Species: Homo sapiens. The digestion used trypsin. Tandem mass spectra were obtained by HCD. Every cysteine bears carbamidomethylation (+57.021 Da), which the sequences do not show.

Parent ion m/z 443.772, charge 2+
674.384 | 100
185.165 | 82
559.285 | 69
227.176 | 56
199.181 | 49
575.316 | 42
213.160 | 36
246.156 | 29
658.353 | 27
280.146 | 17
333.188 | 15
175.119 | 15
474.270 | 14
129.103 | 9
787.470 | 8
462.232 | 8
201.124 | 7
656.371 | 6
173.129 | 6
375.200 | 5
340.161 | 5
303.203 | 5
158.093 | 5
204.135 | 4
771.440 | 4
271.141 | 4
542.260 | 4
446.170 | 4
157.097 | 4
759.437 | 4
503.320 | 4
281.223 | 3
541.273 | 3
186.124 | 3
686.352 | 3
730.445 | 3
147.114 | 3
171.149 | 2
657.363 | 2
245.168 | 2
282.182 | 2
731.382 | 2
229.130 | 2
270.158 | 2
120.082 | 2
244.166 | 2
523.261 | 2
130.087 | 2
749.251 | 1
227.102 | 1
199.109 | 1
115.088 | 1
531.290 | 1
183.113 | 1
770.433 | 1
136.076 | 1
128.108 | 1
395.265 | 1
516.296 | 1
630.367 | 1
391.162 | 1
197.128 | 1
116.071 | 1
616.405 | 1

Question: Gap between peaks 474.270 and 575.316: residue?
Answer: The gap is 101.046, which matches threonine (T), residue mass 101.048.

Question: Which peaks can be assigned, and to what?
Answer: 175.12 [y1+], 246.16 [y2+], 375.20 [y3+], 474.27 [y4+], 575.32 [y5+], 674.38 [y6+], 787.47 [y7+], 213.16 [b2+], 158.09 [y1-NH3+], 229.13 [y2-NH3+], 656.37 [y6-H2O+], 657.36 [y6-NH3+], 395.27 [b4-H2O+], 185.17 [a2+], 173.13 [int. VT-CO], 183.11 [int. VT-H2O], 201.12 [int. VT]

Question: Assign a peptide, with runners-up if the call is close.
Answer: VIVTVQ(+0.98)AR [confident, 99%]

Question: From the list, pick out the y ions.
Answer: y1, y2, y3, y4, y5, y6 and y7.

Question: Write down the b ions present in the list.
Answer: b2.